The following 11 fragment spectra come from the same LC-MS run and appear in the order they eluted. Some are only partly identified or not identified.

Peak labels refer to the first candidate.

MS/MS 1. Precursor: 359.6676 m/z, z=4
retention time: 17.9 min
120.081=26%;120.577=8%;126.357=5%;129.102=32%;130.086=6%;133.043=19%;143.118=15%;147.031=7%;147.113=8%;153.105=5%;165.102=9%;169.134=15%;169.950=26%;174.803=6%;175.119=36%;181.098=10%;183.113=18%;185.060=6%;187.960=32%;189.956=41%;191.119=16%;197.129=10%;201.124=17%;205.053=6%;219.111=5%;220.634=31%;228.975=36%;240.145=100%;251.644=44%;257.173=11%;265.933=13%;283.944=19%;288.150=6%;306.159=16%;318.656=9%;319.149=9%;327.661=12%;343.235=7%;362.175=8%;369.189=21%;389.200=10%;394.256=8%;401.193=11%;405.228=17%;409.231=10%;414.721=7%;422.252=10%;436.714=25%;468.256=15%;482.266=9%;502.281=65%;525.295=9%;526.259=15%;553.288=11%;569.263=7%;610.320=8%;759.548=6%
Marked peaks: {"y1": 175.119, "y3": 409.231, "y4": 569.263, "y6^2+": 362.175, "b4": 422.252, "b5": 553.288, "b4-NH3": 405.228, "a4": 394.256, "a5": 525.295, "C(cam) immonium": 133.043}
Suggested sequence: RPPAMC[+57.0215]PGC[+57.0215]PHR (0.90)
Modified residues: carbamidomethylation on C6 and carbamidomethylation on C9
Calculated monoisotopic mass: 1434.6431 Da
Intensity explained: 14%
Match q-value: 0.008

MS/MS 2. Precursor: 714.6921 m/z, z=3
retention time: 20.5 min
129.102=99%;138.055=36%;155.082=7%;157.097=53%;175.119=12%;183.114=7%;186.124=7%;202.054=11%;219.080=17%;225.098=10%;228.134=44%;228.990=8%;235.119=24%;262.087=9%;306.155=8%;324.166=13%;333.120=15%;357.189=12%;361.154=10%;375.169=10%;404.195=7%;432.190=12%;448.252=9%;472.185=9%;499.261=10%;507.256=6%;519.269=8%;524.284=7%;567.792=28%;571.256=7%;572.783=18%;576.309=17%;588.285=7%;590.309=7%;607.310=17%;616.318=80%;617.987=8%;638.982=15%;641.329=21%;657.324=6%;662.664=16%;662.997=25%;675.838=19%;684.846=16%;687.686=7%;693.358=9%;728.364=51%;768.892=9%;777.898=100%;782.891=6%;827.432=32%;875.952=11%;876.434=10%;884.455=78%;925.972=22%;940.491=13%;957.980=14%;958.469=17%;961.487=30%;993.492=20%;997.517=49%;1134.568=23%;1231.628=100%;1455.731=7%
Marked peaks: {"y1": 175.119, "y4": 448.252, "y5": 576.309, "y6^2+": 357.189, "y9": 940.491, "y10": 997.517, "y10^2+": 499.261, "y11": 1134.568, "y11^2+": 567.792, "y12": 1231.628, "y12^2+": 616.318, "y13^2+": 684.846, "y14": 1455.731, "y14^2+": 728.364, "y15^2+": 777.898, "y16^2+": 827.432, "y17^2+": 884.455, "y18^2+": 957.980, "y18^3+": 638.982, "y19^2+": 993.492, "y19^3+": 662.664, "b2": 157.097, "b3": 228.134, "b4": 375.169, "b6": 588.285, "y12-H2O^2+": 607.310, "y13-H2O^2+": 675.838, "y15-H2O^2+": 768.892, "y18-CH4SO^2+": 925.972, "y19-CH4SO^2+": 961.487, "b5-NH3": 472.185, "b6-CH4SO": 524.284, "b6-NH3": 571.256, "a2": 129.102, "prec-CH4SO^3+": 693.358, "int(AM[+15.9949])": 219.080, "int(SH)": 225.098, "int(HP)": 235.119, "int(M[+15.9949]N)": 262.087, "int(VSH-H2O)": 306.155, "int(VSH)": 324.166, "int(AM[+15.9949]N)": 333.120, "int(M[+15.9949]NV)": 361.154, "int(VAM[+15.9949]N)": 432.190, "int(PHGGGL)": 519.269, "y19^3+ isotope": 662.997}
Suggested sequence: GVAM[+15.9949]NVVSHPHGGGLHQSVSR (0.99)
Modified residues: oxidation on M4
Calculated monoisotopic mass: 2141.0549 Da
Intensity explained: 86%
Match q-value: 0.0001

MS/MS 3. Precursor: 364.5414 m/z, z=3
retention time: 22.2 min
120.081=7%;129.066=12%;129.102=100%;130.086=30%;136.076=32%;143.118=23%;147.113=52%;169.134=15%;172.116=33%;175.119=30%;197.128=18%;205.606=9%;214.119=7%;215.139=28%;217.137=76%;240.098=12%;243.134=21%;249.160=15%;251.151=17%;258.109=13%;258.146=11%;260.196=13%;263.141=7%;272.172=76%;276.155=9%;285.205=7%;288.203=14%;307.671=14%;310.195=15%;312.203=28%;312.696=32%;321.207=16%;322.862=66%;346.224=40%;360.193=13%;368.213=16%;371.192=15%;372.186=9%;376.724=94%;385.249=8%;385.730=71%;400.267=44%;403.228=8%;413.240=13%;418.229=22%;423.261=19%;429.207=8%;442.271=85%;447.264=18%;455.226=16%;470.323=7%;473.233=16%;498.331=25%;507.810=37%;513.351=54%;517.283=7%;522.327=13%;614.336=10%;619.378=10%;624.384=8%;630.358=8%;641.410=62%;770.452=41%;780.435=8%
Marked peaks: {"y1": 147.113, "y2": 260.196, "y3": 423.261, "y4": 522.327, "y5": 619.378, "y5^2+": 310.195, "b4": 372.186, "b5": 473.233, "y1-H2O": 129.102, "y1-NH3": 130.086, "b5-H2O": 455.226, "Y immonium": 136.076}
Suggested sequence: KADGTPVYIK (0.90)
Modified residues: none
Calculated monoisotopic mass: 1090.6023 Da
Intensity explained: 20%
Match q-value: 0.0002

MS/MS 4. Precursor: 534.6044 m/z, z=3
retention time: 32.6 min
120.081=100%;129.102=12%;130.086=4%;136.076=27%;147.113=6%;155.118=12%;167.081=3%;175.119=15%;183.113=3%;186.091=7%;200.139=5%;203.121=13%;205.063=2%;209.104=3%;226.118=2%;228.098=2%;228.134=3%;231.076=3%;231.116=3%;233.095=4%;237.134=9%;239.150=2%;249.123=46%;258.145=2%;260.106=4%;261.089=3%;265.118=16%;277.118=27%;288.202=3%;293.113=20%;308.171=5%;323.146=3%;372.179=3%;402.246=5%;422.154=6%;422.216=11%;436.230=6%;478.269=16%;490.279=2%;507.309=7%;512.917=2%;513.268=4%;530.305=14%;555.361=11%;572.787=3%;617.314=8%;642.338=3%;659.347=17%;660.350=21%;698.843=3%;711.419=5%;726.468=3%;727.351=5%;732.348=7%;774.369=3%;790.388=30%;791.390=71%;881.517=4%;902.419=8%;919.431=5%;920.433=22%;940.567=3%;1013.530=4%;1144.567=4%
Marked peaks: {"y1": 147.113, "y9": 1013.530, "y10": 1144.567, "y10^2+": 572.787, "b2": 231.116, "y1-H2O": 129.102, "y1-NH3": 130.086, "y2-H2O": 258.145, "a2": 203.121}
Suggested sequence: VMQVMGETHTVIEK (0.90)
Modified residues: none
Calculated monoisotopic mass: 1600.7953 Da
Intensity explained: 7%
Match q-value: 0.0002
Looks chimeric with: FEMEQNLR, 2+, precursor 533.75. Ions: y1 175.119, b2 277.118, y2 288.202, y3 402.246, y4 530.305, y5 659.347, y6 790.388, y7 919.431

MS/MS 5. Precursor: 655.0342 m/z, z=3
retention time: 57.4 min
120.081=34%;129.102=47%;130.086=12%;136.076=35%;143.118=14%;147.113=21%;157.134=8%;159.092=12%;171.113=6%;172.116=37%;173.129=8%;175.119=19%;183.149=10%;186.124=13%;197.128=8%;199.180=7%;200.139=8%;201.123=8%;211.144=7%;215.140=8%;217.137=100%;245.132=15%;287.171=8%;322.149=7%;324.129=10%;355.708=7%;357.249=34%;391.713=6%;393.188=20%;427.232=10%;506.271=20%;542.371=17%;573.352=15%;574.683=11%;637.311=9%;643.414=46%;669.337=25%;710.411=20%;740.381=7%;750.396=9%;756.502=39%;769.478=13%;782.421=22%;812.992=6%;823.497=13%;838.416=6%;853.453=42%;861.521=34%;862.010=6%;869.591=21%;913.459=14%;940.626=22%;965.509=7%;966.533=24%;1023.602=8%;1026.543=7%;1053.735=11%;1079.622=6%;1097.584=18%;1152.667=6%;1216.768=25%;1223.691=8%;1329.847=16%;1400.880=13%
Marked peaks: {"y1": 175.119, "y4": 573.352, "y5": 710.411, "y5^2+": 355.708, "y6": 823.497, "y8": 1023.602, "y9": 1152.667, "y10": 1223.691, "b2": 200.139, "W immonium": 159.092}
Suggested sequence: KALGNQQAESILHWLVR (0.90)
Modified residues: none
Calculated monoisotopic mass: 1962.0799 Da
Intensity explained: 11%
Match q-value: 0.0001

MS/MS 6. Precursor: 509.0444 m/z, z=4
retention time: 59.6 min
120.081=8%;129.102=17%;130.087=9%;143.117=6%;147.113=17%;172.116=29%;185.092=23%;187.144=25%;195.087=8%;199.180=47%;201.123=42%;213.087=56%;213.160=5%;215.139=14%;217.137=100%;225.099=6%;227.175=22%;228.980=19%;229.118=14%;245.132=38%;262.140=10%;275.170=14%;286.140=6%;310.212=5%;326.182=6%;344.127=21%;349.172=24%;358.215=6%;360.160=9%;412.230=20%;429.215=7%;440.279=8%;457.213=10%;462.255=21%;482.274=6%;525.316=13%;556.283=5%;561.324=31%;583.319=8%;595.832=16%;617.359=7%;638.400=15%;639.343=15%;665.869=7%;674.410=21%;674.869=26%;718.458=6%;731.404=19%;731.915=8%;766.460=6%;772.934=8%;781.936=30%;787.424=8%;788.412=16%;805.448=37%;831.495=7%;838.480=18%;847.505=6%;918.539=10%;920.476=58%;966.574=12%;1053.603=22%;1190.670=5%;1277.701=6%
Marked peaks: {"y1": 147.113, "y3": 275.170, "y4": 412.230, "y5": 525.316, "y6": 638.400, "y7": 766.460, "y8^2+": 440.279, "y9": 966.574, "y10": 1053.603, "y11": 1190.670, "y11^2+": 595.832, "y12": 1277.701, "y12^2+": 639.343, "y13^2+": 674.869, "y14^2+": 731.404, "y15^2+": 781.936, "y16^2+": 838.480, "b2": 245.132, "b3": 358.215, "y1-H2O": 129.102, "y1-NH3": 130.087, "y2-NH3": 201.123, "y13-H2O^2+": 665.869, "y15-H2O^2+": 772.934, "a2": 217.137, "int(LT-CO)": 187.144, "int(HG)": 195.087, "int(LL-CO)": 199.180, "int(LT)": 215.139, "int(SH)": 225.099, "int(LL)": 227.175}
Suggested sequence: MLLLTLASHSSLQILHGAK (0.99)
Modified residues: none
Calculated monoisotopic mass: 2032.1503 Da
Intensity explained: 54%
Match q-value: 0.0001

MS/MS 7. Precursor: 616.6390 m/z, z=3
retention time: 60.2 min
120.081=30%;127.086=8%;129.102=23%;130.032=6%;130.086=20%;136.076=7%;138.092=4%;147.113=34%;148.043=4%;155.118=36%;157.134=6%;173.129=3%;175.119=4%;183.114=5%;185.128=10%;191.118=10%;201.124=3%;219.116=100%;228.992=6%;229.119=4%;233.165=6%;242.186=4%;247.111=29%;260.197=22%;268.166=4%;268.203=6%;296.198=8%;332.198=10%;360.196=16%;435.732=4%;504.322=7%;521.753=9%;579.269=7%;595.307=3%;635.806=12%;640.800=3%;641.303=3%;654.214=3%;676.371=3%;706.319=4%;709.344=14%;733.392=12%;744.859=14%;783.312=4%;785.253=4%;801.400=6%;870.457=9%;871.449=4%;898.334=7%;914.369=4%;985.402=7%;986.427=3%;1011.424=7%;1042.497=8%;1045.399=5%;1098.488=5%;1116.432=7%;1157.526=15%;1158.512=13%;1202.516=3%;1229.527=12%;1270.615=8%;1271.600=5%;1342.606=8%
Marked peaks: {"y1": 147.113, "y2": 260.197, "y4": 504.322, "y6": 676.371, "y7": 733.392, "y8": 870.457, "y8^2+": 435.732, "y10": 1042.497, "y10^2+": 521.753, "y11": 1157.526, "y11^2+": 579.269, "y12": 1270.615, "y12^2+": 635.806, "y13^2+": 709.344, "y14^2+": 744.859, "y15^2+": 801.400, "b2": 247.111, "b3": 360.196, "y1-H2O": 129.102, "y1-NH3": 130.086, "y2-H2O": 242.186, "b2-CH4SO": 183.114, "b3-CH4SO": 296.198, "a2": 219.116, "a3": 332.198, "prec-CH4SO^3+": 595.307, "int(IA-CO)": 157.134, "int(IA)": 185.128, "int(LD-CO)": 201.124, "int(LD)": 229.119, "F immonium": 120.081}
Suggested sequence: M[+15.9949]VIAFLDGDHGGDMILK (0.99)
Modified residues: oxidation on M1
Calculated monoisotopic mass: 1846.8957 Da
Intensity explained: 68%
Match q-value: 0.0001

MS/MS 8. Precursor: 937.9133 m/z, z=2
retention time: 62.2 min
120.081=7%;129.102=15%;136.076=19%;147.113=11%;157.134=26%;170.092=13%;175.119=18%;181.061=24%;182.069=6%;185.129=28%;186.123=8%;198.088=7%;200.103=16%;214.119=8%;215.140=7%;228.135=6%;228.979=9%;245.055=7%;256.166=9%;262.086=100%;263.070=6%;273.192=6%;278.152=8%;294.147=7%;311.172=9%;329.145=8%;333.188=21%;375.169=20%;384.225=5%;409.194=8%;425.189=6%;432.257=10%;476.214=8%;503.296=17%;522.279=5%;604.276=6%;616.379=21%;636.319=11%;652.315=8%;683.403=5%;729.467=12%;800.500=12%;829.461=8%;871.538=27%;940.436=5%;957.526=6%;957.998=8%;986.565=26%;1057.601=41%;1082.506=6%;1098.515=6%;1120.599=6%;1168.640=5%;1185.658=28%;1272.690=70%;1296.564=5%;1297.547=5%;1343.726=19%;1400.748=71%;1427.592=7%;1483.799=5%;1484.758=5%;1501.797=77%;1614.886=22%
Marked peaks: {"y1": 147.113, "y2": 278.152, "y3": 409.194, "y4": 522.279, "y5": 636.319, "y9": 1082.506, "b2": 185.129, "b3": 256.166, "b4": 384.225, "y1-H2O": 129.102, "a2": 157.134}
Suggested sequence: ALAQM[+15.9949]DM[+15.9949]DSMINLMMK (0.65); else ALAQM[+15.9949]DMDSM[+15.9949]INLMMK (0.10); else ALAQMDM[+15.9949]DSM[+15.9949]INLMMK (0.10)
Too few site-determining ions to place the modification firmly.
Looks chimeric with: NM[+15.9949]ITGASQADAAILAVSAR, 2+, precursor 938.48. Ions: y1 175.119, b2 262.086, y3 333.188, b3 375.169, y4 432.257, b4 476.214, y5 503.296, b6 604.276, y6 616.379, y7 729.467, y8 800.500, y9 871.538, y10 986.565, y11 1057.601, y12 1185.658, y13 1272.690, y14 1343.726, y15 1400.748, y16 1501.797, y17 1614.886

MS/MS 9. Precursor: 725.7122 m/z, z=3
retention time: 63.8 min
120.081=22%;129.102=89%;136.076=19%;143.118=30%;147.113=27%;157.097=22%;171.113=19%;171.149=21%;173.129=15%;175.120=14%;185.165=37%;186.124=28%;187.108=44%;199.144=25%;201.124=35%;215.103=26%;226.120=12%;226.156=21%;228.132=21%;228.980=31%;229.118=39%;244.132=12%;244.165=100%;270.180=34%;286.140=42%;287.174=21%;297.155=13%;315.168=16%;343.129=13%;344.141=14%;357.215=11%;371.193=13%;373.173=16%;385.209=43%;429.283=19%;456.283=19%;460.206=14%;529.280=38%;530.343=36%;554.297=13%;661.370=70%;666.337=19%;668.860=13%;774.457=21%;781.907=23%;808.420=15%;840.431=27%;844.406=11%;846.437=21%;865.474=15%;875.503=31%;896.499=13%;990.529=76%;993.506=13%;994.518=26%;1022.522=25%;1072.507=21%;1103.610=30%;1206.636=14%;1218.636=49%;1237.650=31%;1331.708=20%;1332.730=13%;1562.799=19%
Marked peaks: {"y1": 147.113, "y2": 244.165, "y4": 429.283, "y6": 661.370, "y7": 774.457, "y8": 875.503, "y9": 990.529, "y10": 1103.610, "y11": 1218.636, "y12": 1331.708, "y15": 1562.799, "y15^2+": 781.907, "y16^2+": 846.437, "b2": 157.097, "b3": 270.180, "b4": 385.209, "b9": 844.406, "b11": 1072.507, "y2-H2O": 226.156, "a2": 129.102, "a4": 357.215, "int(GI-CO)": 143.118, "int(GI)": 171.113, "int(SL-CO)": 173.129, "int(GK)": 186.124, "int(DV-CO)": 187.108, "int(SL)": 201.124, "int(DV)": 215.103, "int(ID)": 229.118, "int(GID)": 286.140, "int(TGK)": 287.174, "int(VESG)": 373.173}
Suggested sequence: VGIDVESGSLDIDTIMTGKPK (0.99)
Modified residues: none
Calculated monoisotopic mass: 2174.1141 Da
Intensity explained: 63%
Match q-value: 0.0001

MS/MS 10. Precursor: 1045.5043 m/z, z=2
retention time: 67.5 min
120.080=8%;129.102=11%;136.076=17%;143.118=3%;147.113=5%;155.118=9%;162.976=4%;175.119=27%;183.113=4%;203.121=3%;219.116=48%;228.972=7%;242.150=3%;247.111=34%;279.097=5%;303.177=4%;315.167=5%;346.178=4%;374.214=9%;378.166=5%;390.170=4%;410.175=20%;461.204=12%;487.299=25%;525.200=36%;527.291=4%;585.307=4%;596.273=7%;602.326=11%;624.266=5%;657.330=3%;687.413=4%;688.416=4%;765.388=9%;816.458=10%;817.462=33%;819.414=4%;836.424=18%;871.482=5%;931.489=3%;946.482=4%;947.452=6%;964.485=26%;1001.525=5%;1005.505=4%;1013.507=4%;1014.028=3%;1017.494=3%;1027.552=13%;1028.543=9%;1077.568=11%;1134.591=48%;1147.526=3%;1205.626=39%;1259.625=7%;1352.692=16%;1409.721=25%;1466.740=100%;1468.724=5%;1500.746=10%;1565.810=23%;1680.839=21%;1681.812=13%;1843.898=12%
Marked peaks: {"y1": 175.119, "y2": 303.177, "y3": 374.214, "y4": 487.299, "y5": 602.326, "y6": 765.388, "y7": 836.424, "y8": 964.485, "y9": 1077.568, "y10": 1134.591, "y11": 1205.626, "y12": 1352.692, "y13": 1409.721, "y14": 1466.740, "y15": 1565.810, "y16": 1680.839, "y17": 1843.898, "b2": 247.111, "b3": 410.175, "b4": 525.200, "b5": 624.266, "y8-H2O": 946.482, "y8-NH3": 947.452, "b2-CH4SO": 183.113, "b3-CH4SO": 346.178, "b4-CH4SO": 461.204, "a2": 219.116, "a5": 596.273, "prec-CH4SO^2+": 1013.507, "int(IQ)": 242.150, "int(YD)": 279.097, "int(VYD)": 378.166, "F immonium": 120.080, "Y immonium": 136.076}
Suggested sequence: M[+15.9949]VYDVGGFAGIQAYDLAQR (0.99)
Modified residues: oxidation on M1
Calculated monoisotopic mass: 2088.9939 Da
Intensity explained: 76%
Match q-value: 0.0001

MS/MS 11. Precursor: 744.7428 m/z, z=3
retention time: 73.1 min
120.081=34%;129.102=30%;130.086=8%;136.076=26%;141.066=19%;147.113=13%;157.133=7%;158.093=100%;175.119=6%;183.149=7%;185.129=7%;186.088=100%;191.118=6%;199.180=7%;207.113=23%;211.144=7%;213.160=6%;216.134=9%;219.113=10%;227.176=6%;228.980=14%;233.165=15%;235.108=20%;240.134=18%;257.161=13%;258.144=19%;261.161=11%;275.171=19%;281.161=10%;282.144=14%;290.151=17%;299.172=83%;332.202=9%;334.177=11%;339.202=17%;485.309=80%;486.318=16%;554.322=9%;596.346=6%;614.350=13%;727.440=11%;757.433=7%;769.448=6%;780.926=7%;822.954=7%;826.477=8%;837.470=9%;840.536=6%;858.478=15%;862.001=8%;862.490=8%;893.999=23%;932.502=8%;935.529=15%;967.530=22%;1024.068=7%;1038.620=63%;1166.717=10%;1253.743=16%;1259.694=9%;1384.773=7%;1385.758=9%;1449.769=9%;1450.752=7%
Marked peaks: {"y1": 147.113, "y2": 275.171, "y4": 485.309, "y5": 614.350, "y6": 727.440, "y9": 1038.620, "y10": 1166.717, "y11": 1253.743, "y13^2+": 757.433, "y14^2+": 822.954, "y15^2+": 858.478, "y16^2+": 893.999, "y17^2+": 967.530, "y18^2+": 1024.068, "b2": 186.088, "b3": 299.172, "y1-H2O": 129.102, "y1-NH3": 130.086, "y2-H2O": 257.161, "y2-NH3": 258.144, "y5-H2O": 596.346, "y15-CH4SO^2+": 826.477, "y16-CH4SO^2+": 862.001, "y17-CH4SO^2+": 935.529, "b3-H2O": 281.161, "b3-NH3": 282.144, "a2": 158.093, "int(AI-CO)": 157.133, "int(PL-CO)": 183.149, "int(AI)": 185.129, "int(FA-CO)": 191.118, "int(LL-CO)": 199.180, "int(PL)": 211.144, "int(SK)": 216.134, "int(FA)": 219.113, "int(LL)": 227.176, "int(IF-CO)": 233.165, "int(IF)": 261.161, "int(FAA)": 290.151, "int(PLQ)": 339.202, "int(PTLLE)": 554.322, "F immonium": 120.081}
Suggested sequence: NAIFAAMLM[+15.9949]SKPTLLEPLQK (0.55); else NAIFAAM[+15.9949]LMSKPTLLEPLQK (0.45)
Too few site-determining ions to place the modification firmly.

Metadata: Sample details: organism: Metallosphaera javensis; material: whole cells; treatment: none (host monoculture). The sample was digested using trypsin. Setup: Orbitrap Exploris 480, HCD.